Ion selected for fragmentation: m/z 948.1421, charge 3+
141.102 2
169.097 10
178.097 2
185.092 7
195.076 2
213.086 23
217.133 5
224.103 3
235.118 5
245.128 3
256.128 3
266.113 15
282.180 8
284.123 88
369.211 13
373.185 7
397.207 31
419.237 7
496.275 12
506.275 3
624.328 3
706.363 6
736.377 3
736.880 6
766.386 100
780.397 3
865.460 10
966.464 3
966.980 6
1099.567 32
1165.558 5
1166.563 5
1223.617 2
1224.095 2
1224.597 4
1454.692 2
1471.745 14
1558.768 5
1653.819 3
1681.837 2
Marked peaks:
| m/z | ion |
|---|---|
| 141.102 | internal PA-CO |
| 169.097 | internal PA |
| 185.092 | a2 |
| 195.076 | b2-H2O |
| 213.086 | b2 |
| 235.118 | internal PH |
| 245.128 | y4-NH3^2+ |
| 256.128 | a3 |
| 266.113 | b3-H2O |
| 282.180 | internal PAI |
| 284.123 | b3 |
| 369.211 | a4 |
| 373.185 | internal PFQ |
| 397.207 | b4 |
| 419.237 | y3 |
| 496.275 | b5 |
| 506.275 | y4 |
| 624.328 | b6 |
| 706.363 | internal PFQPHV |
| 736.377 | y12^2+ |
| 766.386 | y6 |
| 780.397 | b8-H2O |
| 865.460 | y7 |
| 966.464 | y18^2+ |
| 1099.567 | y9 |
| 1165.558 | y22-NH3^2+ |
| 1223.617 | y23^2+ |
| 1471.745 | y12 |
| 1558.768 | y13 |
Rank 1: DPAIVQSSLGSASASPFQPHVPYSPFR
Posterior probability: 0.99
Runners-up: nothing close
Precursor error: -1.4 ppm; Protein: Protein LSM14 homolog B (LSM14B, Q9BX40); Protein's organism: Homo sapiens; Precursor neutral mass: 2841.404 Da; Residues whose order the peaks leave open: D1-P2, S7-L9, G10-A14, P16-Q18, P19-H20, P22-Y23, P25-R27

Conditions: The material is from Homo sapiens. MS2 fragmentation method: HCD.